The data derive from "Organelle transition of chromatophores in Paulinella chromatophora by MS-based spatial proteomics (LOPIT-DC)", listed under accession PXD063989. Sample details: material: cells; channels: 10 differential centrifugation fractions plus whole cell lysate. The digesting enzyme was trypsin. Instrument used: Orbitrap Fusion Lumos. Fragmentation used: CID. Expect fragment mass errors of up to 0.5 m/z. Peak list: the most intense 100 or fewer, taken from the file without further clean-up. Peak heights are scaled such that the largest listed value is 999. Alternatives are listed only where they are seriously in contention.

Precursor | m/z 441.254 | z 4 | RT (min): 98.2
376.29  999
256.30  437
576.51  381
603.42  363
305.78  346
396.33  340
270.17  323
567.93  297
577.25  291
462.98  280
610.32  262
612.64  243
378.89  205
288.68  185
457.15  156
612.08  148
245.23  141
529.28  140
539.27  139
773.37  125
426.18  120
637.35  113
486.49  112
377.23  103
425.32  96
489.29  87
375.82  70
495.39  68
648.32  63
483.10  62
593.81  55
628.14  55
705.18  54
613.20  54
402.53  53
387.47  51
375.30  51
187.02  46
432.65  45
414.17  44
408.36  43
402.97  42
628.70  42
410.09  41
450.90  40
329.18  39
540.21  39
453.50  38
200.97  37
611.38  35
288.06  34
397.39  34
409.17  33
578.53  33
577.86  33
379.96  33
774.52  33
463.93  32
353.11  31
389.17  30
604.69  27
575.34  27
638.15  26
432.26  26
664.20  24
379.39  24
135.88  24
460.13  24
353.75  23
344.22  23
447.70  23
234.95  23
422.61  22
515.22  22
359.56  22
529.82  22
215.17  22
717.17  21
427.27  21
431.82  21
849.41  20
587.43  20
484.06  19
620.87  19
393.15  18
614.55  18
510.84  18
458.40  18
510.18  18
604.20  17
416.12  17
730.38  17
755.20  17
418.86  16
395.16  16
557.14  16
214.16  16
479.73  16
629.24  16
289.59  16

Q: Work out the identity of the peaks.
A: 376.29 y1, 489.29 y2, 245.23 y2++, 288.68 y3++, 577.25 y8++, 612.64 y9++, 215.17 b2, 329.18 b3, 426.18 b4, 539.27 b5, 270.17 b5++, 610.32 b6, 305.78 b6++, 773.37 b7, 529.28 b10++, 637.35 b12++, 486.49 y7-H2O++, 567.93 y8-H2O++, 603.42 y9-H2O++, 377.23 y1 M+1, 427.27 b4 M+1, 540.21 b5 M+1, 611.38 b6 M+1

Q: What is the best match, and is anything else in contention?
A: TLNPLAYANVESIK(+229.16)
Match probability: 0.99
Could also be: none

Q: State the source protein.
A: Phycobiliprotein ApcE (apcE, B1X3X8), residues 691 to 704.

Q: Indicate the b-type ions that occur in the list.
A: b2, b3, b4, b5, b6, b7, b10 and b12.